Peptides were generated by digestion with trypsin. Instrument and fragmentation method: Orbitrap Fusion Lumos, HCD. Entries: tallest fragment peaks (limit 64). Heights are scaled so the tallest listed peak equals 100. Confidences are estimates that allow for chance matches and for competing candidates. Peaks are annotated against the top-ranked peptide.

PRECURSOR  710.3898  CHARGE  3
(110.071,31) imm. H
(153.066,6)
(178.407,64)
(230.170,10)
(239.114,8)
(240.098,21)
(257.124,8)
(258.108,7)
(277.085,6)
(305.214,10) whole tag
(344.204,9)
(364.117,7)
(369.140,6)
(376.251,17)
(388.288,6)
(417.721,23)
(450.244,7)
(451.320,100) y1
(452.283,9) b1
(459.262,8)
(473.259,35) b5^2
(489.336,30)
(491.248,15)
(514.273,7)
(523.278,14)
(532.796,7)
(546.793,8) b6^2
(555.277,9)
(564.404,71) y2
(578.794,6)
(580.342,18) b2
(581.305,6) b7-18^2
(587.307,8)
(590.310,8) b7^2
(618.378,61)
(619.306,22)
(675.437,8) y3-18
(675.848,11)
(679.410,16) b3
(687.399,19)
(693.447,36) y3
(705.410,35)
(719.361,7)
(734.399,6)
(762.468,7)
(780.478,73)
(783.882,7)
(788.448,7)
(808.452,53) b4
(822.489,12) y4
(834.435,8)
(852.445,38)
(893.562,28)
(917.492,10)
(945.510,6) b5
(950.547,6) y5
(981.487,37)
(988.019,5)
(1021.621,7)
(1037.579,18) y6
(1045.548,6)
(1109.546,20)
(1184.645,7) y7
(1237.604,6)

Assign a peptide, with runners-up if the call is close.
[+304.2071]-FQVEHFSQEELK[+304.2071]
Est. probability: 99%

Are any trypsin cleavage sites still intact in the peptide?
None present.

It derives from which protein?
CDK5 regulatory subunit-associated protein 2 (CDK5RAP2, Q96SN8), residues 643 to 654.

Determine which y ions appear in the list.
y1, y2, y3, y4, y5, y6 and y7.